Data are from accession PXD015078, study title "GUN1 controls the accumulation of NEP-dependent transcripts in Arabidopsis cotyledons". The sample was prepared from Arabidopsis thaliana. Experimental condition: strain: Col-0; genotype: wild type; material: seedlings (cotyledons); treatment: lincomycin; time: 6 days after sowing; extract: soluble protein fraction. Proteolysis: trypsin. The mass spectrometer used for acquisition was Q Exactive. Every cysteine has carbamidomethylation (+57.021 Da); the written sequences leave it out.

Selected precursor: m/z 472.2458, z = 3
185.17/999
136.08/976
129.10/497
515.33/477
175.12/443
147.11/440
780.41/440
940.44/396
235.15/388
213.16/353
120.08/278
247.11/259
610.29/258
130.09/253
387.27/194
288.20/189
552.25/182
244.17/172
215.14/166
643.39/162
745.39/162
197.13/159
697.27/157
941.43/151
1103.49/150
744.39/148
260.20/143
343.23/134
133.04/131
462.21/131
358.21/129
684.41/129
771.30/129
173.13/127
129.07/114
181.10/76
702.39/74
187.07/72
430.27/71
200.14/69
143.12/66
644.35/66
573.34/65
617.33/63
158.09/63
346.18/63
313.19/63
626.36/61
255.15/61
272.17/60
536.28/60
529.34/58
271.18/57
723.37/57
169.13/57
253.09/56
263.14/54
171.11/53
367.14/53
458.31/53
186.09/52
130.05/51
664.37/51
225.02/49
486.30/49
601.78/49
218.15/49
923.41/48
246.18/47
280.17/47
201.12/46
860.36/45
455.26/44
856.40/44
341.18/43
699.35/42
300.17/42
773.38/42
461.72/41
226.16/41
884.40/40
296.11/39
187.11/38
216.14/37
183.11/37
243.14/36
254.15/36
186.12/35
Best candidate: VIVYCGLHDNPK (0.99)
Modified residues: only the fixed ones
Chemical formula: C63H99N17O18S
Intensity explained: 52%
Backbone bonds with an ion: 9 of 11
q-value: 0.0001
Measured neutral mass: 1413.716 Da
Order not shown by the fragments: V1-I2, H8-D9
Peak assignments:
129.10  y1-H2O
130.09  y1-NH3
133.04  immonium C(cam)
136.08  immonium Y
143.12  internal GL-CO
147.11  y1
171.11  internal GL
185.17  a2
213.16  b2
226.16  y2-H2O
235.15  internal VY-CO
244.17  y2
253.09  internal HD
263.14  internal VY
341.18  y3-NH3
358.21  y3
367.14  internal HDN
461.72  y8-H2O²⁺
462.21  y8-NH3²⁺
552.25  y9²⁺
601.78  y10²⁺
610.29  y5
723.37  y6
780.41  y7
923.41  y8-NH3
940.44  y8
1103.49  y9